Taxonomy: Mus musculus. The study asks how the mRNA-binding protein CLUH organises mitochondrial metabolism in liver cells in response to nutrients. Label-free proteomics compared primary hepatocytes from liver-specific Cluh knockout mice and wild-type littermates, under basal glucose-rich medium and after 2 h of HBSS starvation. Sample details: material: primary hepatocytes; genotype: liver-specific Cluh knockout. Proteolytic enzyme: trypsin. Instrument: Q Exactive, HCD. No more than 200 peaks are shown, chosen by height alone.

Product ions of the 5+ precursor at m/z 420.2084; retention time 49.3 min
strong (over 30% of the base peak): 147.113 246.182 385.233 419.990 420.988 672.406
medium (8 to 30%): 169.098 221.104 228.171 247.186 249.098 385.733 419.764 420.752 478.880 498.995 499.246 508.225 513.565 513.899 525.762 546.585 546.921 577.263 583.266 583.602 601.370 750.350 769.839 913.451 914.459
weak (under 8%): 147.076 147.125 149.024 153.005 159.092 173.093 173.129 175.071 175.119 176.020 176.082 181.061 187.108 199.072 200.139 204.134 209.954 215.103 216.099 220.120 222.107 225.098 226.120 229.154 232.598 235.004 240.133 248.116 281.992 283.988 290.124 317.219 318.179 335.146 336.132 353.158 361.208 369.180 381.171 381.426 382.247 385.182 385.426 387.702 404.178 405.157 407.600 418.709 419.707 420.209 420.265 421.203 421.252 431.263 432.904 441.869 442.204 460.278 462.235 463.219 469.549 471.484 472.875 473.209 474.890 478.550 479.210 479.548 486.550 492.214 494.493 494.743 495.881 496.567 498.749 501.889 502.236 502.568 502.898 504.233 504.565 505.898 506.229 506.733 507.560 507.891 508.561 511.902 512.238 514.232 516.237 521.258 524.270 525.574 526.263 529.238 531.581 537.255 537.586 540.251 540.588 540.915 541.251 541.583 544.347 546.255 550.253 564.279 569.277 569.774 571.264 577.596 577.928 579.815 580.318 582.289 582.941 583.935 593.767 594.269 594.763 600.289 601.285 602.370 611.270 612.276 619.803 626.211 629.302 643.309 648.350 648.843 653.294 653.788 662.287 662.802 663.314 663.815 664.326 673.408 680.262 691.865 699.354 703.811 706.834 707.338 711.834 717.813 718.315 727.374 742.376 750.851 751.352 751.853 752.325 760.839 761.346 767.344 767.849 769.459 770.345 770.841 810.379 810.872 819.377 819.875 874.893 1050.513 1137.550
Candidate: SQHSSSTSHWRQEVVDVK
Confidence: 99%
Modifications: none; Mass error: +1.0 ppm; Intensity explained: 24%; Cleavages seen: 11 of 17; Measured neutral mass: 2096.006 Da; Order taken from the database: S1-Q2, S6-T7, W10-E13
Peak annotations: 147.113 = y_1; 246.182 = y_2; 361.208 = y_3; 460.278 = y_4; 579.815 = y_9++; 648.350 = y_10++; 691.865 = y_11++; 524.270 = y_13+++; 582.289 = y_15+++; 216.099 = b_2; 353.158 = b_3; 769.839 = b_13++; 513.565 = b_13+++; 819.377 = b_14++; 546.585 = b_14+++; 228.171 = y_2-H2O; 229.154 = y_2-NH3; 199.072 = b_2-NH3; 335.146 = b_3-H2O; 336.132 = b_3-NH3; 760.839 = b_13-H2O++; 810.379 = b_14-H2O++; 420.209 = p^5; 600.289 = int(WRQE); 159.092 = imm(W); 247.186 = y_2 13C; 513.899 = b_13+++ 13C; 514.232 = b_13+++ 13C2; 546.921 = b_14+++ 13C; 580.318 = y_9++ 13C; 761.346 = b_13-H2O++ 13C; 770.345 = b_13++ 13C; 770.841 = b_13++ 13C2; 819.875 = b_14++ 13C
Looks chimeric with: APAGILNGK/2 at m/z 420.75, with 169.098 = b_2; 204.134 = y_2; 240.133 = b_3; 318.179 = y_3; 431.263 = y_4; 544.347 = y_5; 601.370 = y_6; 672.406 = y_7; 769.459 = y_8